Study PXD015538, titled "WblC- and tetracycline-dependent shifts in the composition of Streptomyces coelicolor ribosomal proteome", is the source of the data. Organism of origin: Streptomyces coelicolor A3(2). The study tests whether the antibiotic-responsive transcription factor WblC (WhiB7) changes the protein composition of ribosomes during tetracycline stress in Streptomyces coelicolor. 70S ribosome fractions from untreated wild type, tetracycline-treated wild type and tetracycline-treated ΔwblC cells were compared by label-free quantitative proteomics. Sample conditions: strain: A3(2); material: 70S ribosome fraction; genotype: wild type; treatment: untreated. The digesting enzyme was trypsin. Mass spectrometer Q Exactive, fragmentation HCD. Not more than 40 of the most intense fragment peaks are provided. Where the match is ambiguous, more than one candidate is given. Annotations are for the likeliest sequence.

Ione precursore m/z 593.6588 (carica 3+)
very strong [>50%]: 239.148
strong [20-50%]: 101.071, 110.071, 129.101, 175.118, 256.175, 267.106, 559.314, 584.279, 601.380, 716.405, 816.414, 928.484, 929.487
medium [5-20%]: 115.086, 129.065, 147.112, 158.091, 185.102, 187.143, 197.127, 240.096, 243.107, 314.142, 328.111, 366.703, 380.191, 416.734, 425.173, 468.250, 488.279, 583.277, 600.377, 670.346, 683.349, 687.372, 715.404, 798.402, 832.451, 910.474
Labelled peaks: 147.112 [y1 +K], 488.279 [y4 +NQV], 559.314 [y5 +A], 687.372 [y6 +Q], 816.414 [y7 +E], 129.101 [y1-H2O], 670.346 [y6-NH3], 798.402 [y7-H2O], 366.703 [b6-NH3^2], 416.734 [b7-H2O^2], 314.142 [QAN internal], 380.191 [IHE internal], 101.071 [imm(Q)], 110.071 [imm(H)]
Proposed peptide: KIHEIQTIEQANQVK
Conf.: fairly confident
Modified residues: none
Molecular formula: C77H131N23O25
Calculated mass: 1777.9686 Da
Precursor mass error: -7.9 ppm
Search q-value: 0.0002
Species: Streptomyces coelicolor
Order not fixed by the main ion series: K1-I8, N12-V14